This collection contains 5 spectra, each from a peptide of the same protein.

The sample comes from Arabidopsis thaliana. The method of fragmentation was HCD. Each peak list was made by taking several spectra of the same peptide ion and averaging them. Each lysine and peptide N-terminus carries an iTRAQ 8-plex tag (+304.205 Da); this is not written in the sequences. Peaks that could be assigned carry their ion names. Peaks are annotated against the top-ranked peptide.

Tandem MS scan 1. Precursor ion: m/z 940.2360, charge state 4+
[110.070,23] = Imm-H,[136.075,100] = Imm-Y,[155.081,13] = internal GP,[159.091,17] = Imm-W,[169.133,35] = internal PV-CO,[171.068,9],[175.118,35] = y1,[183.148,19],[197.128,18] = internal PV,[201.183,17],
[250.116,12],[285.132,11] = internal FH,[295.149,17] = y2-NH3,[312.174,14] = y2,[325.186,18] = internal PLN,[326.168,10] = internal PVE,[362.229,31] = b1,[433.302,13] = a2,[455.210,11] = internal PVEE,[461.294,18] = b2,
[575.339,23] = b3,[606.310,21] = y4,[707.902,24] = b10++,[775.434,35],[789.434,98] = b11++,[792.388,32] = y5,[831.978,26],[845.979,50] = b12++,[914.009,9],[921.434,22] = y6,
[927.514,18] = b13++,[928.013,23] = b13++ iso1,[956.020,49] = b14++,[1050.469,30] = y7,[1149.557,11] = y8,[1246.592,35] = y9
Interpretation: GVNWTSIRPVYIYGPLNYNPVEEWFFHR
Certainty: 99%

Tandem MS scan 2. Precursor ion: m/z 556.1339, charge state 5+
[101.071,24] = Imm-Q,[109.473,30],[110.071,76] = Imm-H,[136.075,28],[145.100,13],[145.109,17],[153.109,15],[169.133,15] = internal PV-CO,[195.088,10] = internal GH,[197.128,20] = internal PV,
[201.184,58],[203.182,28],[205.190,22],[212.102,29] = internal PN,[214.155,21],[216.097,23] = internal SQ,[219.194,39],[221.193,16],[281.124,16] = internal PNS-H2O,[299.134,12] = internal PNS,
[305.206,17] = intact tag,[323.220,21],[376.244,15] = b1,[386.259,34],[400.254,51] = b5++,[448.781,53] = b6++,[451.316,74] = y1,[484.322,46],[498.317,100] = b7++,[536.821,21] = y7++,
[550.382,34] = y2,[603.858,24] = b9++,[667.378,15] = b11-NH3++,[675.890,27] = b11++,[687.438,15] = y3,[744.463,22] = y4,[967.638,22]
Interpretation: AGRPIPVPNSGIQISQLGHVK
Certainty: 99%

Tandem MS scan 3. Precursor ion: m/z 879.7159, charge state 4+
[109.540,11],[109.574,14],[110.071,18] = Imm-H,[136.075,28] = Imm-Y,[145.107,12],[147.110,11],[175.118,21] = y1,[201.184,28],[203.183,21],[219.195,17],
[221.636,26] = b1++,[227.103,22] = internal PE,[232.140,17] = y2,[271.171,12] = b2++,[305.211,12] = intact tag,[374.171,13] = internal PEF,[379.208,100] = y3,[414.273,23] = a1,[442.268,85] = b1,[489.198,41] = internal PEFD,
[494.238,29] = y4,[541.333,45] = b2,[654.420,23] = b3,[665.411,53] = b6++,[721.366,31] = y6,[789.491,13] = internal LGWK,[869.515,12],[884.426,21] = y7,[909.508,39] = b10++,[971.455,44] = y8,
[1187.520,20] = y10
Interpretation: HVLGWKPEFDLVEGLTDSYNLDFGR
Certainty: 99%

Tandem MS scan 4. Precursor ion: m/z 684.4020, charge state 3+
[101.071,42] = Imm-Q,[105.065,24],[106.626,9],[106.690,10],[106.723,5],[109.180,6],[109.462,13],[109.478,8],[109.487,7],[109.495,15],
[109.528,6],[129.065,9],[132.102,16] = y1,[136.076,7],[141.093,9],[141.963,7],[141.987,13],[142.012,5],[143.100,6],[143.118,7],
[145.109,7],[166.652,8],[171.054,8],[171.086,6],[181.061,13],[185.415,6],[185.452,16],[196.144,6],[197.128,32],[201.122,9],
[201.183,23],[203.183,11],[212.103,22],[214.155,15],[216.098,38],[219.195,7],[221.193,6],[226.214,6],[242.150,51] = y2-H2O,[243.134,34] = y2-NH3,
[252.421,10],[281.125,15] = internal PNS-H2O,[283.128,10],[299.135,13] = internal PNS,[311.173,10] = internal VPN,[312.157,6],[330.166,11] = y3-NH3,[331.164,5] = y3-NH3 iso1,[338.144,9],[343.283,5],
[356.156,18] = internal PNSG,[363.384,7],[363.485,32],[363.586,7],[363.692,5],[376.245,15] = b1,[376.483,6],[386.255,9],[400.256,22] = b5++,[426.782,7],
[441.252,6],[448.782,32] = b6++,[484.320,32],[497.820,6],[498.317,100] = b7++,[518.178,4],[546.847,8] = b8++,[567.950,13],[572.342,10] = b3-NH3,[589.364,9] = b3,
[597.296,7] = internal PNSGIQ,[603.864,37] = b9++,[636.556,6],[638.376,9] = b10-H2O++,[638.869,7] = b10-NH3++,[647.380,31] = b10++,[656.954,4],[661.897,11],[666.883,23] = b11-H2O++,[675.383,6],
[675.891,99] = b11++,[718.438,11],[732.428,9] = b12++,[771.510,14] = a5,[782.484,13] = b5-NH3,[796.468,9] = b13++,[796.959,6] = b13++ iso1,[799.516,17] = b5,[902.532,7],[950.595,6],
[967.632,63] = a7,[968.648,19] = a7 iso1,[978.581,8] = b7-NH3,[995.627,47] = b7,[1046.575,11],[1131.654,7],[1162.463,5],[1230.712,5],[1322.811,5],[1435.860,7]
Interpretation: AGRPIPVPNSGIQISQL
Certainty: 99%

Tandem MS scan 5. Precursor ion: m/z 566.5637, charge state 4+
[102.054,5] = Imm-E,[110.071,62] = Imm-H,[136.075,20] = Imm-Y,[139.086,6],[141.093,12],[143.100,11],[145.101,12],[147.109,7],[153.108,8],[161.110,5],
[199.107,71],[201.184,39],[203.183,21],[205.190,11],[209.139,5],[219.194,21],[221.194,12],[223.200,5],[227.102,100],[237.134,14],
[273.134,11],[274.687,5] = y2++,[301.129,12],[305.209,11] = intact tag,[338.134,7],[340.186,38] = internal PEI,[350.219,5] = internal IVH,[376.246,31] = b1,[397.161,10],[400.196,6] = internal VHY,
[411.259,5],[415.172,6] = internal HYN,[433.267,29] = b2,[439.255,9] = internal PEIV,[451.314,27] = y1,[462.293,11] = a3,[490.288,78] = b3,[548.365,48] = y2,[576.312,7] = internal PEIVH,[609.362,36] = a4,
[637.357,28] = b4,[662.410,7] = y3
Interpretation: AGGFPEPEIVHYNPK
Certainty: 99%

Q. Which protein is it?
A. Chloroplast stem-loop binding protein of 41 kDa b, chloroplastic (CSP41B, Q9SA52).

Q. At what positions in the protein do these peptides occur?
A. GVNWTSIRPVYIYGPLNYNPVEEWFFHR (201-228), AGRPIPVPNSGIQISQL (231-247), AGRPIPVPNSGIQISQLGHVK (231-251), AGGFPEPEIVHYNPK (291-305), HVLGWKPEFDLVEGLTDSYNLDFGR (331-355).

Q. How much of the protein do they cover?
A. 89 of 378 residues covered (24%).